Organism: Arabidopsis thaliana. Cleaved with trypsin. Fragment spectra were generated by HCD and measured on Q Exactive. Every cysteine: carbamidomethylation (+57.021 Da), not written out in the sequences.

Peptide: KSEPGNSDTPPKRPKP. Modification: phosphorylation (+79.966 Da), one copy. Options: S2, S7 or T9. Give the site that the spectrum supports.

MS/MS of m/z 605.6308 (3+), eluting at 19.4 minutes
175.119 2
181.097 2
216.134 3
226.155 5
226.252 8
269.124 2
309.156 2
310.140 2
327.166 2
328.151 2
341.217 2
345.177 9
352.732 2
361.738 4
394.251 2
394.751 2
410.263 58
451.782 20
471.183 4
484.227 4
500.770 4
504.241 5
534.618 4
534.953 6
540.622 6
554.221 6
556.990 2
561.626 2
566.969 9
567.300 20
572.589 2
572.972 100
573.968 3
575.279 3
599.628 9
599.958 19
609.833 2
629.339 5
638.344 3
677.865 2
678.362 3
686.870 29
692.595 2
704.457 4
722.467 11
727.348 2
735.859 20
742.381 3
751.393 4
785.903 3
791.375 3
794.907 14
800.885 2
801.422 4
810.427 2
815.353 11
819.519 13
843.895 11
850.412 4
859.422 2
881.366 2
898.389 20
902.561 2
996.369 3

The signal assigned to y(8)^2+ at 500.770 and b(8) at 815.353 is compatible with T9 and not with S7. b(3) at 345.177, y(13)^2+ at 735.859 and b(8) at 815.353 can be explained by T9 but not by S2. KSEPGNSDT[Phospho]PPKRPKP, modified at T9.

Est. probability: 99%
Matched peaks:
572.972  precursor-H3PO4^3+
410.263  y(7)^2+
686.870  y(13)-H3PO4^2+
451.782  y(8)-H3PO4^2+
735.859  y(13)^2+
898.389  b(9)-H3PO4
599.958  precursor-NH3^3+
794.907  y(15)-H3PO4^2+
819.519  y(7)
843.895  y(15)^2+
722.467  y(6)
815.353  b(8)
599.628  precursor-H2O^3+
345.177  b(3)
226.155  y(2)-H2O
361.738  y(6)^2+
801.422  b(15)-H3PO4^2+
704.457  int(PPKRPK)
850.412  b(15)^2+
500.770  y(8)^2+
471.183  int(PGNSD)
751.393  y(14)-H3PO4^2+
638.344  y(12)-H3PO4^2+
216.134  b(2)
791.375  y(14)-H2O^2+
996.369  b(9)
327.166  b(3)-H2O
727.348  y(13)-NH3^2+
902.561  y(8)-H3PO4
328.151  b(3)-NH3
269.124  int(PGN)
341.217  y(3)
609.833  y(11)-H3PO4^2+